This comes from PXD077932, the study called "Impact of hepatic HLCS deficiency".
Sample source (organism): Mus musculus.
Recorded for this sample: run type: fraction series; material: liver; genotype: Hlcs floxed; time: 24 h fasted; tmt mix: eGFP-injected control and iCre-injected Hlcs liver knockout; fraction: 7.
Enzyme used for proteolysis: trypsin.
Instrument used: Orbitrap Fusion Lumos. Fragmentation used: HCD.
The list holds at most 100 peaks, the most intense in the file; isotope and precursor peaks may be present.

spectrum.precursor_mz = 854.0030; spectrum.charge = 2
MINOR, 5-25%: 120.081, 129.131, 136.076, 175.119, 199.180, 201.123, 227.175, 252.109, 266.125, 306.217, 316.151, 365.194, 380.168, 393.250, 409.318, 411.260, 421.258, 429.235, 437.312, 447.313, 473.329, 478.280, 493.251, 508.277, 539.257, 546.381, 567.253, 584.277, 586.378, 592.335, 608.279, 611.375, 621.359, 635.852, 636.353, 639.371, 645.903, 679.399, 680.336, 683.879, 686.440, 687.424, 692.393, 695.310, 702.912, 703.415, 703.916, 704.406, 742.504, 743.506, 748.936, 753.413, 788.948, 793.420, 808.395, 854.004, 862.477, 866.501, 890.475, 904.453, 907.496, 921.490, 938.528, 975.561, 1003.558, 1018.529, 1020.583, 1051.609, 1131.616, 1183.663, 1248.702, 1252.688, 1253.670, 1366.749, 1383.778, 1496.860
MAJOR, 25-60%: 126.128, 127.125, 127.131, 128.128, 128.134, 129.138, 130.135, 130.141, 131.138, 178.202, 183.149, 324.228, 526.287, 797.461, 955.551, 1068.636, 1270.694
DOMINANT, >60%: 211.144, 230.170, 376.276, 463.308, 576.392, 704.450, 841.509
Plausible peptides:
- IPLLSDLNHQISK[TMT6plex]: confident
Formula: C74[13C]4H132N19[15N]O22; Precursor error: -0.9 ppm; Share of listed intensity explained: 84%; Cleavages seen: 12 of 12; Precursor neutral mass: 1705.991 Da
Fragment ions: 376.276 [y1 +K[TMT6plex]], 463.308 [y2 +S], 576.392 [y3 +I], 704.450 [y4 +Q], 841.509 [y5 +H], 955.551 [y6 +N], 478.280 [y6^2], 1068.636 [y7 +L], 1183.663 [y8 +D], 592.335 [y8^2], 1270.694 [y9 +S], 635.852 [y9^2], 1383.778 [y10 +L], 692.393 [y10^2], 1496.860 [y11 +L], 748.936 [y11^2], 797.461 [y12^2 +P], 211.144 [b2 +IP], 324.228 [b3 +L], 437.312 [b4 +L], 639.371 [b6 +SD], 866.501 [b8 +LN], 1003.558 [b9 +H], 1131.616 [b10 +Q], 686.440 [y4-H2O], 687.424 [y4-NH3], 938.528 [y6-NH3], 1051.609 [y7-NH3], 1252.688 [y9-H2O], 1253.670 [y9-NH3], 1366.749 [y10-NH3], 683.879 [y10-NH3^2], 788.948 [y12-NH3^2], 306.217 [b3-H2O], 621.359 [b6-H2O], 183.149 [a2], 409.318 [a4], 611.375 [a6], 975.561 [a9], 854.004 [precursor^2], 199.180 [internal LL-CO], 201.123 [internal LS], 227.175 [internal LL], 252.109 [internal NH], 266.125 [internal HQ], 316.151 [internal LSD], 365.194 [internal LNH], 380.168 [internal NHQ], 411.260 [internal PLLS], 429.235 [internal LLSD], 493.251 [internal LNHQ], 526.287 [internal PLLSD], 230.170 [whole tag], 126.128 [reporter ion], 127.125 [reporter ion], 127.131 [reporter ion], 128.128 [reporter ion], 128.134 [reporter ion], 129.131 [reporter ion], 129.138 [reporter ion], 130.135 [reporter ion], 130.141 [reporter ion], 131.138 [reporter ion], 636.353 [y9^2 13C]